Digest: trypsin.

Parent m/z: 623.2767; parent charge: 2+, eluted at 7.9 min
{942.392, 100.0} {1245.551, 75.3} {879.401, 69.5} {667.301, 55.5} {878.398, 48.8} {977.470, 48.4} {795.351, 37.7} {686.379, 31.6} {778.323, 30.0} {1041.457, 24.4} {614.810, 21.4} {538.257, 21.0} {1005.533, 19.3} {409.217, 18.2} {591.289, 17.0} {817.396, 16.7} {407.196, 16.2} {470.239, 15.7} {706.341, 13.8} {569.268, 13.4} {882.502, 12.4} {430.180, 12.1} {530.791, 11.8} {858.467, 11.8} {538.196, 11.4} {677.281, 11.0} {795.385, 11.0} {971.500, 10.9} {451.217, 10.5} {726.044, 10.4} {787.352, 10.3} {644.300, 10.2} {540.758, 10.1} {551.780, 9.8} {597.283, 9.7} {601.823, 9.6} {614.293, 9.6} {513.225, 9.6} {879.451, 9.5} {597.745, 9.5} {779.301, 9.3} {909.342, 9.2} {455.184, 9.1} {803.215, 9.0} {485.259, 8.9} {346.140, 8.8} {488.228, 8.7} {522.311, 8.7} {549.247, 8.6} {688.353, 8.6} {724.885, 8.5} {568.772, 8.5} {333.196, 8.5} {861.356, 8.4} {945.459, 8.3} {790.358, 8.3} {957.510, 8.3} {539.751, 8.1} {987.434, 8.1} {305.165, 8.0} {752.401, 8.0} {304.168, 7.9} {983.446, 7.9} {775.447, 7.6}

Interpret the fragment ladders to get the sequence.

Precursor (2+) at m/z 623.2767: neutral mass 1244.539 Da.

Start at 19.018 (water plus a proton) and follow the y series from the C-terminus:
y? 409.217: +390.199 = an unresolved gap
y? 538.257: +129.040 = E
y? 667.301: +129.044 = E
y? 795.351: +128.050 = Q
y? 942.392: +147.041 = M(+15.99)
y? 1041.457: +99.065 = V
From the end of the y ladder to the whole peptide (MH+): 204.09 = F with the terminal +57.02

These steps get as far as (cam)-FVM(ox)QEE<gap 390.199>, leaving the gaps open.

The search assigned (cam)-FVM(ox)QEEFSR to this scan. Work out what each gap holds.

FSR accounts for the 390.199 gap (calc. 390.202).
Whole peptide: calculated 1244.550 Da, measured 1244.539.

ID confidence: high, 85%
Peak identities:
  304.168 b2
  409.217 y3
  538.257 y4
  644.300 b5-CH4SO
  667.301 y5
  778.323 y6-NH3
  795.351 y6
  878.398 y7-CH4SO
  942.392 y7
  1041.457 y8
  1245.551 p